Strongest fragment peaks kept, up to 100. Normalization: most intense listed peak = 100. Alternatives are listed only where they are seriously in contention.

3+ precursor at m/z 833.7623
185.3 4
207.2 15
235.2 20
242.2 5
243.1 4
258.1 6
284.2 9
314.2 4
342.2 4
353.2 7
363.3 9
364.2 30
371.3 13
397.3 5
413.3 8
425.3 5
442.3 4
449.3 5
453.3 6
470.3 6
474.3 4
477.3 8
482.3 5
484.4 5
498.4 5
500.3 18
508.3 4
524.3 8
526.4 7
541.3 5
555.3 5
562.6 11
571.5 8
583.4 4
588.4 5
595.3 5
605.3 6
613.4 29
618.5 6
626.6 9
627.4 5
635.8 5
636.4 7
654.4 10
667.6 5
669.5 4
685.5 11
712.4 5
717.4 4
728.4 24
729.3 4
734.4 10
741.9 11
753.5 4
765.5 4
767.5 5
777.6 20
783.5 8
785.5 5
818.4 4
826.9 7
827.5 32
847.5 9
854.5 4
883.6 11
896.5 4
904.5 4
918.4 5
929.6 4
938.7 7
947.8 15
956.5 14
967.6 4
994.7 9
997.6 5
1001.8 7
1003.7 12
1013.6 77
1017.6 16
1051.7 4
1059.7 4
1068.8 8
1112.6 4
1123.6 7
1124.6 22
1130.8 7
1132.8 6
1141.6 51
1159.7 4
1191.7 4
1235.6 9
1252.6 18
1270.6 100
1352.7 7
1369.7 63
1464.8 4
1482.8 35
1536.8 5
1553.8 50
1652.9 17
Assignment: YAELQELVALVEQGEVDLHTSR (prob. 99%)
Calculated mass: 2498.2653 Da
Precursor mass error: -0.1 ppm
Bond coverage: 18 of 21
Neutral mass: 2498.265 Da
Residues the ladder does not order: Y1-A2, T20-R22
Interpreted peaks: 207.2 [a2], 235.2 [b2], 363.3 [y3], 364.2 [b3], 449.3 [a4], 477.3 [b4], 482.3 [y4-H2O], 500.3 [y4], 588.4 [b5-NH3], 595.3 [y5-H2O], 605.3 [b5], 613.4 [y5], 635.8 [y11 2+], 685.5 [y12 2+], 717.4 [b6-NH3], 728.4 [y6], 729.3 [y6 isotope], 734.4 [b6], 741.9 [y13 2+], 777.6 [y14 2+], 826.9 [y15 2+], 827.5 [y7], 847.5 [b7], 883.6 [y16 2+], 929.6 [b8-NH3], 956.5 [y8], 1013.6 [y9], 1017.6 [b9], 1068.8 [y19 2+], 1112.6 [b10-H2O], 1123.6 [y10-H2O], 1130.8 [b10], 1141.6 [y10], 1252.6 [y11-H2O], 1270.6 [y11], 1369.7 [y12], 1482.8 [y13], 1536.8 [y14-NH3], 1553.8 [y14], 1652.9 [y15]

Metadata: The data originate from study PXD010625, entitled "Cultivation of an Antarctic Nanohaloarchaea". Sample conditions: run type: fraction series; organism: Candidatus Nanohaloarchaeum antarcticus with Halorubrum lacusprofundi (enrichment co-culture); material: cells (whole cell protein extract); extract: SDS-PAGE gel slice, in-gel trypsin digest; fraction: gel slice below 52 kDa. Protein digestion was performed with trypsin. Spectrometer: Orbitrap Fusion Lumos. MS2 resolution: low (0.5 m/z tolerance).